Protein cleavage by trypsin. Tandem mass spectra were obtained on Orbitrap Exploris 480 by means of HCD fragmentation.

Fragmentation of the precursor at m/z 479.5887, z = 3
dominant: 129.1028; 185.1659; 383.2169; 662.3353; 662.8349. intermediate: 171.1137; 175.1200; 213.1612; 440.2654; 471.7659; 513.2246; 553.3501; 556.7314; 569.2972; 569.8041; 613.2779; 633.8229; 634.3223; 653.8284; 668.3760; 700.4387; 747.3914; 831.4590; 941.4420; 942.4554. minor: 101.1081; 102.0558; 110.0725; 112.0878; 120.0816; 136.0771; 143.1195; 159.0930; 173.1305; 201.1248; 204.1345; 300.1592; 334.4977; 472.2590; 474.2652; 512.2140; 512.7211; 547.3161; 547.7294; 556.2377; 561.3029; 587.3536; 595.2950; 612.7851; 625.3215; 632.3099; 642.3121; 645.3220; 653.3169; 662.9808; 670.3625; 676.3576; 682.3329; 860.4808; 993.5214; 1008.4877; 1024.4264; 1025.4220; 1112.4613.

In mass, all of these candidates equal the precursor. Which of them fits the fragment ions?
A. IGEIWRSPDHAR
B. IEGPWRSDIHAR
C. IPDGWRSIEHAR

Option A: IGEIWRSPDHAR. Ion types: b and y; matched: 9 for A, 6 for B and 3 for C.

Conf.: 0.99
Ions assigned:
- 175.1200: y1 +R
- 383.2169: y3 +HA
- 595.2950: y5 +PD
- 682.3329: y6 +S
- 569.2972: y9(2+) +IWR
- 633.8229: y10(2+) +E
- 662.3353: y11(2+) +G
- 171.1137: b2 +IG
- 300.1592: b3 +E
- 653.8284: y11-NH3(2+)
- 143.1195: a2
- 102.0558: immonium E
- 110.0725: immonium H
- 112.0878: immonium R-NH3
- 159.0930: immonium W